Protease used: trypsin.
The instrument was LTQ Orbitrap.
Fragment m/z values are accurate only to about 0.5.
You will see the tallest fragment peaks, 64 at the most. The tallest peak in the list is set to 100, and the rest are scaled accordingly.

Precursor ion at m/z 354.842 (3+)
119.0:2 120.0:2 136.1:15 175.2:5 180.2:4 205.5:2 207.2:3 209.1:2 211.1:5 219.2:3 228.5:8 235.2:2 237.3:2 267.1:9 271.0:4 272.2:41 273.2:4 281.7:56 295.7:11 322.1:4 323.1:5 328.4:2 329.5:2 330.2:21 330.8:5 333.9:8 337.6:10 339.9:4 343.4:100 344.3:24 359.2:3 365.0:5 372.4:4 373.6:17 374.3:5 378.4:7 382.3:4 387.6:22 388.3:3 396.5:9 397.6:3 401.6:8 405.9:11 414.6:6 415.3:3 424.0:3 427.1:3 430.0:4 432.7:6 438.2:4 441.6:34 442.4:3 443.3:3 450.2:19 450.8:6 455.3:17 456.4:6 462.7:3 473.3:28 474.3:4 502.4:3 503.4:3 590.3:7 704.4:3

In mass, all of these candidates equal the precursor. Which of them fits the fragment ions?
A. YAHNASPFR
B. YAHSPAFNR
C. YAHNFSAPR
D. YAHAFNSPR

The answer is D, YAHAFNSPR. In terms of matched b and y ions, the counts are 7 for A, 6 for B, 9 for C and 15 for D.

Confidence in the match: 99%
Annotated peaks:
ion	m/z
y2	272.2
y4	473.3
b7-H2O 2+ or b7-NH3 2+	387.6
y8 2+	450.2
imm(Y)	136.1
y7-H2O 2+	405.9
b5 2+	295.7
b7 2+	396.5
b5	590.3
y1	175.2
y4 13C	474.3
a2	207.2
b4	443.3
b6	704.4
y3	359.2
imm(F)	120.0
b2	235.2